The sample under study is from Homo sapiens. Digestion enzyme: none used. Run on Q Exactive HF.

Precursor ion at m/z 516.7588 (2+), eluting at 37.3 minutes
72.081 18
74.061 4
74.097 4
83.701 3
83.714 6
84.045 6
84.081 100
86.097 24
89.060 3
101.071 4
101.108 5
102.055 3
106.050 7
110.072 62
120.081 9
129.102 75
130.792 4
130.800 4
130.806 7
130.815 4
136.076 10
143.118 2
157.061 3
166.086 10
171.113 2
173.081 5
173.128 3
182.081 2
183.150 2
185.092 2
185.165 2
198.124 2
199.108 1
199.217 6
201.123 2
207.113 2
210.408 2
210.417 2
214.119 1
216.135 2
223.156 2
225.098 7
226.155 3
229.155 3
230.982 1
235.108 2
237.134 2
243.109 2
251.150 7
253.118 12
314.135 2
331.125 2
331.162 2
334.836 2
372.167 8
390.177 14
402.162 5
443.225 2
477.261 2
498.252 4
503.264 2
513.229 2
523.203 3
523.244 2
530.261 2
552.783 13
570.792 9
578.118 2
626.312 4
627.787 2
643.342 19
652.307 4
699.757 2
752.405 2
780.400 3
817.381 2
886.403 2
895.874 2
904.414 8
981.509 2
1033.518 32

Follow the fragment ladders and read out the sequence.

Precursor neutral mass is 1031.503 Da (m/z 516.7588, charge state 2+).

Here is the y series, read from the C-terminus and starting from water plus a proton (19.018):
y1 166.086: +147.068 = F
y2 253.118: +87.032 = S
y3 390.177: +137.059 = H
y4 503.264: +113.087 = L/I
y 817.381: +314.117 = a gap of unknown composition
y 904.414: +87.033 = S
From: last y ion; to: whole peptide (MH+); difference: 128.10 = K

From the N-terminus, the b series, with one proton (1.007) as its origin:
b2 216.135: +215.128 = a gap, perhaps K + S
b3 331.162: +115.027 = D
b5 530.261: +199.099 = a gap, perhaps A + Q
b6 643.342: +113.081 = L/I
b7 780.400: +137.058 = H
(MH+ - H2O) less the final b ion: 234.10 = a gap, perhaps A + Y, or F + S, or H + P

Result: KSD<199.099>LHSF, incomplete where a mass is shown. Leu and Ile weigh the same, so both are written L.

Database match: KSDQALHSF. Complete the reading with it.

QA weighs 199.096, for the gap of 199.099.
Total: 1031.504 Da calculated, 1031.503 Da from the precursor.

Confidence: firm
Peak annotations:
84.045	imm Q-NH3
84.081	imm K-NH3
86.097	imm L/I
101.071	imm Q
101.108	a(1)+
110.072	imm H
120.081	imm F
166.086	y(1)+
198.124	b(2)-H2O+
199.108	b(2)-NH3+
216.135	b(2)+
235.108	y(2)-H2O+
253.118	y(2)+
314.135	b(3)-NH3+
331.125	int(SDQ)
331.162	b(3)+
372.167	y(3)-H2O+
390.177	y(3)+
402.162	int(SDQA)
503.264	y(4)+
513.229	b(5)-NH3+
530.261	b(5)+
626.312	b(6)-NH3+
643.342	b(6)+
752.405	a(7)+
780.400	b(7)+
817.381	y(7)+
886.403	y(8)-H2O+
904.414	y(8)+